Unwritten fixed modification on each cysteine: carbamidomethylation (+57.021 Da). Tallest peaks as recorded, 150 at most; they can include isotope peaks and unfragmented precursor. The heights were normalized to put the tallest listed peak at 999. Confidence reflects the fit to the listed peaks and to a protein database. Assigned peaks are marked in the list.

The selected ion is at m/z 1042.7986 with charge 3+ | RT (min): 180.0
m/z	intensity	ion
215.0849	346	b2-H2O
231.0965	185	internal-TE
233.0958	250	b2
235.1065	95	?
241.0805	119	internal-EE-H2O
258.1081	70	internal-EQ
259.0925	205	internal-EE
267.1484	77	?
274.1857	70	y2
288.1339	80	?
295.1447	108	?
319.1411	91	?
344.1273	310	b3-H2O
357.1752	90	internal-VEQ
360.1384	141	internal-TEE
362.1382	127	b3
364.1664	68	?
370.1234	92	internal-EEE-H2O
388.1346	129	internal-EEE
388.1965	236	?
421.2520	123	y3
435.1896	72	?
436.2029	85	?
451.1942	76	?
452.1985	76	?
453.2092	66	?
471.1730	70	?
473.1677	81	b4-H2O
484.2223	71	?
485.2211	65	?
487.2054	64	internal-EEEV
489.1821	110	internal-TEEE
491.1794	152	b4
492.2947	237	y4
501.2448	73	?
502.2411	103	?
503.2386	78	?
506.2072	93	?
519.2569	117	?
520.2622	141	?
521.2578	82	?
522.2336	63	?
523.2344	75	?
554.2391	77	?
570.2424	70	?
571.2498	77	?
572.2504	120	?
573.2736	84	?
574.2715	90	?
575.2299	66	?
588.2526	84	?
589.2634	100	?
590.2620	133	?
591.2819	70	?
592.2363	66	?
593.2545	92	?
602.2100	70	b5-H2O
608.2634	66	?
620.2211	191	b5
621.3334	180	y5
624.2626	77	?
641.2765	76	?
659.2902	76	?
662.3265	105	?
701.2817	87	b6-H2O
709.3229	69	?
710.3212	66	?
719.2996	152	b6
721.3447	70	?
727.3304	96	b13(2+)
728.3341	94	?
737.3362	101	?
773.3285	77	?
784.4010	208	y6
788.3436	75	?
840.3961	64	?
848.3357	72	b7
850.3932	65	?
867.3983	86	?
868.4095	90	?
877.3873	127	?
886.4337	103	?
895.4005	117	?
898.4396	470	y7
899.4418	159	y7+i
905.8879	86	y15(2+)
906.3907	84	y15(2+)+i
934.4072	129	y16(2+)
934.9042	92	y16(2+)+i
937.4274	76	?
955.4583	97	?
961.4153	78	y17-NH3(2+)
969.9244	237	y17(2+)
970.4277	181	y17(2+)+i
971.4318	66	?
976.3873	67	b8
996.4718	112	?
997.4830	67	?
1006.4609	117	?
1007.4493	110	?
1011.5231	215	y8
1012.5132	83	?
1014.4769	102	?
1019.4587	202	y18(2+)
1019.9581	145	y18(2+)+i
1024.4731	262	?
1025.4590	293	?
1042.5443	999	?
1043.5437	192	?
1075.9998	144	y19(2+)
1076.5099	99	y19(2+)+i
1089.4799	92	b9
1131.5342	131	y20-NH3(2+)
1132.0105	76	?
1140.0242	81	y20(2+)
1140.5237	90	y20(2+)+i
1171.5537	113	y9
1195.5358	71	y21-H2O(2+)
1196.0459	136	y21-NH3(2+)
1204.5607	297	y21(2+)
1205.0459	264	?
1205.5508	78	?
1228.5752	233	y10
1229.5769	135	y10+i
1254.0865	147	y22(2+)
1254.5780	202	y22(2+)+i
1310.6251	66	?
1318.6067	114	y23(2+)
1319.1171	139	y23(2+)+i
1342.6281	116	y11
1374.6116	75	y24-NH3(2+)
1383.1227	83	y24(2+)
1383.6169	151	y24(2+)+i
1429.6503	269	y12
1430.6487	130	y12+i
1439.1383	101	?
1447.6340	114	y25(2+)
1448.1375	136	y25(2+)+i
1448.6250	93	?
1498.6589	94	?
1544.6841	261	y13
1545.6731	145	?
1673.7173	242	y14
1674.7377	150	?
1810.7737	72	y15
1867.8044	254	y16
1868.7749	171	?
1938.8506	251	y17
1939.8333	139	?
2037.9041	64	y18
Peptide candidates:
1. MTEEEVEQLVAGHEDSNGCINYEAFVR: secure
Elemental formula: C131H200N36O49S2; Calculated mass: 3125.3706 Da; Precursor mass error: +1.1 ppm; Protein: Myosin, light chain 6, alkali, smooth muscle and non-muscle (MYL6, A0A674H1F7); Location: 120-146; Protein's organism: Taeniopygia guttata; Stretches of unproven order: M1-T2, V26-R27

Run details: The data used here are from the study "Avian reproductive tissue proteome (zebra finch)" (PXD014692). Sample organism: Taeniopygia guttata. Recorded for this sample: run type: fraction series; extract: RIPA buffer protein extract, SDS-PAGE in-gel tryptic digest. The protein sample was treated with trypsin for digestion. The measurements used Q Exactive as the mass spectrometer and HCD for fragmentation.